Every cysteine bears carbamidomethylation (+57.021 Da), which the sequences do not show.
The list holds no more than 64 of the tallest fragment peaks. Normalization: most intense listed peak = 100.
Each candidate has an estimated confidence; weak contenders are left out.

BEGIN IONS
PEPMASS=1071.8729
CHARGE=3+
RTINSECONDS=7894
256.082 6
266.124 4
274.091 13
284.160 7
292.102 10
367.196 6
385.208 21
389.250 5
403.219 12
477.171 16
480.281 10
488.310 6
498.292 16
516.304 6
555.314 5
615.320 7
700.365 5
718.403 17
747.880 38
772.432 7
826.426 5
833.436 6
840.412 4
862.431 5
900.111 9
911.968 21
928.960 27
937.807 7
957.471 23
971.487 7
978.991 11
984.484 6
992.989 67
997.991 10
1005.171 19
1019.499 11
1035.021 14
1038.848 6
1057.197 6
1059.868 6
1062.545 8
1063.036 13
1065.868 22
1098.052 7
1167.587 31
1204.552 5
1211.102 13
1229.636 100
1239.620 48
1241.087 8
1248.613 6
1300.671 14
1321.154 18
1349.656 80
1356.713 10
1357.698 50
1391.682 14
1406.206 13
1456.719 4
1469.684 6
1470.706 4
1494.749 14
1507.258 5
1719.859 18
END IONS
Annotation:
y3: 389.250
y6: 718.403
y7: 833.436
y9: 1019.499
y11: 1229.636
y11^2: 615.320
y12: 1300.671
y13: 1357.698
y14: 1494.749
y14^2: 747.880
y18^2: 911.968
y20^2: 997.991
y23^2: 1167.587
y24^2: 1211.102
y25^2: 1239.620
y26^2: 1321.154
y27^2: 1349.656
y28^2: 1406.206
y29^2: 1456.719
y29^3: 971.487
y30^2: 1507.258
y30^3: 1005.171
y31^3: 1038.848
b4: 403.219
b5: 516.304
b14: 1391.682
b18: 1719.859
b19^2: 928.960
b20^2: 957.471
b21^2: 992.989
b23^2: 1098.052
b26^2: 1248.613
b3-H2O: 284.160
b4-H2O: 385.208
b5-H2O: 498.292
b6-H2O: 555.314
b9-H2O: 862.431
b21-NH3^2: 984.484
a5: 488.310
precursor-H2O^3: 1065.868
internal-HGA: 266.124
Best candidate: VTTTIGYGSPNKGDTAGVHGAPLGEDETVLTR (0.99)
Modifications: none
Monoisotopic mass: 3212.5949 Da
Precursor mass error: +0.6 ppm
Intensity explained: 81%
Bonds covered: 19 of 31

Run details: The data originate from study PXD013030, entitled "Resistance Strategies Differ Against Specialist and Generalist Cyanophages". Experimental condition: organism: Synechococcus; treatment: cyanophage infection. Protease for the digest: trypsin. Which instrument and fragmentation? Q Exactive and HCD.